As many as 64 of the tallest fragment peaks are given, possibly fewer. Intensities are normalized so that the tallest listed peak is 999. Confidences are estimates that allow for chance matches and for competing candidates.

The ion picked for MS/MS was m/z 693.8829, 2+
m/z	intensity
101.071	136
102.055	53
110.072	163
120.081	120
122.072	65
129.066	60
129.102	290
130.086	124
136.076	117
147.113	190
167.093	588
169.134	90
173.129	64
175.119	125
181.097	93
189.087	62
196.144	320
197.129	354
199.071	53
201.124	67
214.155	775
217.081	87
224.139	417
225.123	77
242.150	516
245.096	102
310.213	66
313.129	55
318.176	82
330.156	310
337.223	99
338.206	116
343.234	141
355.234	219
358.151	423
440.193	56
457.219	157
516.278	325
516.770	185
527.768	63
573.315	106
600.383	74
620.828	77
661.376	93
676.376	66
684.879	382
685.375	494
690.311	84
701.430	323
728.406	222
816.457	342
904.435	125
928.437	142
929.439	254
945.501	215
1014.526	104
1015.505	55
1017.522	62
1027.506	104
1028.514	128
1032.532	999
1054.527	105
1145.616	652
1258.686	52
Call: QLISEDTTRPVK
Est. probability: 99%
Close rivals: -
Mods: none; Mass error: -0.1 ppm; Explained intensity: 64%; Source protein: WW domain-containing protein (PHATRDRAFT_40080, B7GAE9); Organism: Phaeodactylum tricornutum; Measured neutral mass: 1385.751 Da; Order taken from the database: Q1-L2, T8-R9, P10-V11
What each peak is:
147.113	y1 +K
343.234	y3 +PV
600.383	y5 +TR
701.430	y6 +T
816.457	y7 +D
945.501	y8 +E
1032.532	y9 +S
516.770	y9²⁺
1145.616	y10 +I
573.315	y10²⁺
242.150	b2 +QL
355.234	b3 +I
620.828	b11²⁺
129.102	y1-H2O
130.086	y1-NH3
1014.526	y9-H2O
1015.505	y9-NH3
224.139	b2-H2O
225.123	b2-NH3
337.223	b3-H2O
338.206	b3-NH3
1027.506	b9-NH3
101.071	a1
214.155	a2
684.879	precursor-H2O²⁺
685.375	precursor-NH3²⁺
169.134	PV-CO internal
173.129	IS-CO internal
189.087	SE-CO internal
197.129	PV internal
199.071	SE-H2O internal
201.124	IS internal
217.081	SE internal
102.055	Imm-E
1028.514	b9-NH3 13C

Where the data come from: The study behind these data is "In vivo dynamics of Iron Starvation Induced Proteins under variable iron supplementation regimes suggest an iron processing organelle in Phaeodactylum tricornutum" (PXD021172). Organism(s): Phaeodactylum tricornutum. Recorded for this sample: material: cells. The digest was prepared with trypsin. The instrument used was Q Exactive Plus.